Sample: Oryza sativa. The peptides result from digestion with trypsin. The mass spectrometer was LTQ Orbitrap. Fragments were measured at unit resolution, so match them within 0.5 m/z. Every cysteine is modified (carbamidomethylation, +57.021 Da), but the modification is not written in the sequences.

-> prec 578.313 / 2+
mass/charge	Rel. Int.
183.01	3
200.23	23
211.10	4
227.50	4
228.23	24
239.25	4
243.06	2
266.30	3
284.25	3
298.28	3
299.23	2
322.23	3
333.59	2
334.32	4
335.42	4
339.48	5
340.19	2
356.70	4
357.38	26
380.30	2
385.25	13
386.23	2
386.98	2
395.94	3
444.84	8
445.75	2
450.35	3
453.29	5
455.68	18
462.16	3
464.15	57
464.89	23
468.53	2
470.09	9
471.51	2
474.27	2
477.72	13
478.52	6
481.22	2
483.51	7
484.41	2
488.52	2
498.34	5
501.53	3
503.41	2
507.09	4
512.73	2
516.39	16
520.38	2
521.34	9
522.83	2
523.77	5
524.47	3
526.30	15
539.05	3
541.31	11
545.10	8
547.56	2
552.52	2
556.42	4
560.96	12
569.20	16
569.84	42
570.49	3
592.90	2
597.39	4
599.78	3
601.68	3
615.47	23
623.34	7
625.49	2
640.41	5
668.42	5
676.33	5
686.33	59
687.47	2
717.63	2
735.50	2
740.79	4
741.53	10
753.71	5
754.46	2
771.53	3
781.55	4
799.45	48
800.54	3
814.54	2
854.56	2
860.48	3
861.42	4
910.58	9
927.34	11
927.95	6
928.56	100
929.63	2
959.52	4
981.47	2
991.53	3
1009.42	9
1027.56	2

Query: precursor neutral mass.
1154.611 Da, where the mass equals 2 times (m/z − 1.00728).

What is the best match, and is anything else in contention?
1. NIEIAVMTHK [very high]

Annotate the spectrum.
200.23 -> a2 | 211.10 -> b2-NH3 | 228.23 -> b2 | 284.25 -> y2 | 357.38 -> b3 | 385.25 -> y3 | 386.23 -> y3 13C | 453.29 -> b4-NH3 | 464.89 -> y8(2+) | 470.09 -> b4 | 498.34 -> y4-H2O | 516.39 -> y4 | 521.34 -> y9(2+) | 541.31 -> b5 | 569.20 -> prec-H2O(2+) | 597.39 -> y5-H2O | 615.47 -> y5 | 623.34 -> b6-NH3 | 640.41 -> b6 | 668.42 -> y6-H2O | 686.33 -> y6 | 687.47 -> y6 13C | 771.53 -> b7 | 781.55 -> y7-H2O | 799.45 -> y7 | 800.54 -> y7 13C | 910.58 -> y8-H2O | 928.56 -> y8 | 929.63 -> y8 13C | 991.53 -> b9-H2O | 1009.42 -> b9

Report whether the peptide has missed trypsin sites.
None present.

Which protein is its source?
Proteasome subunit alpha type-7-A (Os08g0548900, Q6YT00), residues 204 to 213.

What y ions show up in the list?
y2, y3, y4, y5, y6, y7, y8 and y9.